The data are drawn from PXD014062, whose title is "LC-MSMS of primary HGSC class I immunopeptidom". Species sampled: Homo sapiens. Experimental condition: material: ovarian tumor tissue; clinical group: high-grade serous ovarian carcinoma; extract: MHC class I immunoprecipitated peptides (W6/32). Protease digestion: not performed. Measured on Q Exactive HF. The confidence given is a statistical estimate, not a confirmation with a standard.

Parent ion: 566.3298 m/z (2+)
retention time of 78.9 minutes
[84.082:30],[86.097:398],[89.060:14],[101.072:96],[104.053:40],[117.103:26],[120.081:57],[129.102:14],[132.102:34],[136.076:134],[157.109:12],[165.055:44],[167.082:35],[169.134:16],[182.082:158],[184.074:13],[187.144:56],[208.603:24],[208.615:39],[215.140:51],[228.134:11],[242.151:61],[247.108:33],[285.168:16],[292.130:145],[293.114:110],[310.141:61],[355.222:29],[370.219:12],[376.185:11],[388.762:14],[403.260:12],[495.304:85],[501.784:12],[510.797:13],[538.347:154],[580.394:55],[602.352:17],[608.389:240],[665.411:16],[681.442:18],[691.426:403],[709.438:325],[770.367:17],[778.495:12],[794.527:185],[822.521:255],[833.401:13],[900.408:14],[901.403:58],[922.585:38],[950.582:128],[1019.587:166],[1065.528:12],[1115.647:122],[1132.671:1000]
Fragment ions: y1 182.082, y2 310.141, b2 285.168, b4 495.304, b5 608.389, b6 709.438, b6++ 355.222, b7 822.521, b8 950.582, y2-H2O 292.130, y2-NH3 293.114, b6-H2O 691.426, a5 580.394, a6 681.442, a7 794.527, a8 922.585, internal IT-CO 187.144, internal IT 215.140, internal LQ 242.151, immonium L/I 86.097, immonium Q 101.072, immonium Y 136.076
ID: RQPLITLQY (prob. 99%)
Modified residues: none; Theoretical neutral mass: 1130.6448 Da; Cleavages seen: 6 of 8; Source protein: Vacuole membrane protein 1 (VMP1, Q96GC9); Protein's organism: Homo sapiens; Measured neutral mass: 1130.645 Da; Order taken from the database: R1-Q2, P3-L4